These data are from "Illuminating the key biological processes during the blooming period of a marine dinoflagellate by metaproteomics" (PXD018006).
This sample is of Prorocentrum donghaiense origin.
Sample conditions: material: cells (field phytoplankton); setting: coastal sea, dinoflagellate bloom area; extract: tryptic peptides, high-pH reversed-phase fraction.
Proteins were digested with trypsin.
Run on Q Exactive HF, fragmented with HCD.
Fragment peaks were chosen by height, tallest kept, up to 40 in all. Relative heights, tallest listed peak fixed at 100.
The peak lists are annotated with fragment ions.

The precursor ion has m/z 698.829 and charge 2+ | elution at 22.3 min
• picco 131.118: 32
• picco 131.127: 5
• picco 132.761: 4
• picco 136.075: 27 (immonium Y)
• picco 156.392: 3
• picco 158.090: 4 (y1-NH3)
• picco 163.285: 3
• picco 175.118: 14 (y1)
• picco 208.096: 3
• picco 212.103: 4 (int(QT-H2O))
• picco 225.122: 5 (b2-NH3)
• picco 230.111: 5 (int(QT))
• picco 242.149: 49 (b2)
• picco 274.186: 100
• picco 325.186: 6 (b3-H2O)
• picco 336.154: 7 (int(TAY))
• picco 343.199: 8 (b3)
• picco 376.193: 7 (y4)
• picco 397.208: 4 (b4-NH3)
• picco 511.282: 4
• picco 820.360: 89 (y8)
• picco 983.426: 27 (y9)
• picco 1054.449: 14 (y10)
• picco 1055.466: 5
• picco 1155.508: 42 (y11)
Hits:
* IQTAYPSMEGSGR, confident
Mods: none
Intensity explained: 66%
Bond coverage: 6 of 12
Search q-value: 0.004
Residues the ladder does not order: I1-Q2, P6-E9, G10-G12